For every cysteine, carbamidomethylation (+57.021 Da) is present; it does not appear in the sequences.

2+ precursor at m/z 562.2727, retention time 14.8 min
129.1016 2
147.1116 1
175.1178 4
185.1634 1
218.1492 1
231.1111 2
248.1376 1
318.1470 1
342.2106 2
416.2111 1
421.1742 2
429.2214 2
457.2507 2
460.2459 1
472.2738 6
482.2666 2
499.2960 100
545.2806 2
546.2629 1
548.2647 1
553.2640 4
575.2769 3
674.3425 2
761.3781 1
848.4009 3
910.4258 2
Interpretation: QFSSVDGNAAK
P(correct): 0.90
Chemical formula: C47H74N14O18; Monoisotopic mass: 1122.5306 Da; Intensity explained: 14%; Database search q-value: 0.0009; Protein's organism: Caenorhabditis elegans
Assignments: 129.10: y1-H2O, 147.11: y1, 218.15: y2, 248.14: a2, 460.25: y5, 553.26: prec-H2O++, 575.28: y6, 674.34: y7, 761.38: y8, 848.40: y9

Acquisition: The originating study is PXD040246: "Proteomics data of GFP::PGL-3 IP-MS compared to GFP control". Sample: Caenorhabditis elegans. The proteins underwent trypsin digestion. The peptide ions were fragmented by HCD; the mass spectrometer was Orbitrap Exploris 480.